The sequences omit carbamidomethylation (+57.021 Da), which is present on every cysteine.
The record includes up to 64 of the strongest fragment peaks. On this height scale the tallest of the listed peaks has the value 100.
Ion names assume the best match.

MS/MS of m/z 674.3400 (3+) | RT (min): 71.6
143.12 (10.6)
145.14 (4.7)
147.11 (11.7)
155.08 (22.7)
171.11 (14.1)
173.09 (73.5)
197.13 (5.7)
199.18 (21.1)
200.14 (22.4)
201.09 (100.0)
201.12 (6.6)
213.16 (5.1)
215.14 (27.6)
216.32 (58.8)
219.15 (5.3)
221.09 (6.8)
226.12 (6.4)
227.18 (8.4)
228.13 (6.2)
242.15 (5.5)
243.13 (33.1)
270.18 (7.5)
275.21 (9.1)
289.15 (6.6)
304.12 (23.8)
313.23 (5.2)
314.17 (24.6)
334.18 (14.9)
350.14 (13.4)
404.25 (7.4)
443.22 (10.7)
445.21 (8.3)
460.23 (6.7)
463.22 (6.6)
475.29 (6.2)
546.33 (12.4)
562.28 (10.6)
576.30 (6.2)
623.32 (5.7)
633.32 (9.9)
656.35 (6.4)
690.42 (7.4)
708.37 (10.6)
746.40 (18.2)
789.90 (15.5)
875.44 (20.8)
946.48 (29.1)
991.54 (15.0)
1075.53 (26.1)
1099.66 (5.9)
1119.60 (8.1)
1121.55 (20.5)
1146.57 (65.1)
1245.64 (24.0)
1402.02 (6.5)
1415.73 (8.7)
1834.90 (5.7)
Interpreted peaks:
* 147.11 = y1
* 275.21 = y2
* 404.25 = y3
* 475.29 = y4
* 546.33 = y5
* 746.40 = y7
* 1245.64 = y12
* 623.32 = y12^2
* 1415.73 = y14
* 708.37 = y14^2
* 789.90 = y15^2
* 201.09 = b2
* 314.17 = b3
* 443.22 = b4
* 875.44 = b8
* 946.48 = b9
* 1075.53 = b10
* 1146.57 = b11
* 173.09 = a2
* 143.12 = internal GL-CO
* 171.11 = internal GL
* 213.16 = internal LV
* 215.14 = internal EL-CO
* 221.09 = internal YG
* 243.13 = internal EL
* 270.18 = internal GLV
* 334.18 = internal YGL
* 350.14 = internal EYG
* 463.22 = internal LEYG
Best hit: AELEYGLVAEAEAEAAEKK - 99%
Formula: C88H141N21O33 | Monoisotopic mass: 2020.0001 Da | Precursor error: -0.9 ppm | Matched intensity: 65% | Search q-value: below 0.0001 | From protein: Pro-opiomelanocortin (POMC, P01190) | Residues: 196-214 | Organism: Bos taurus | Precursor neutral mass: 2019.998 Da

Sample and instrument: The origin of the sample is Bos taurus. The sample: material: anterior pituitary; time: 21 weeks of age. Protease used: trypsin. Acquisition details: instrument Q Exactive HF, fragmentation HCD.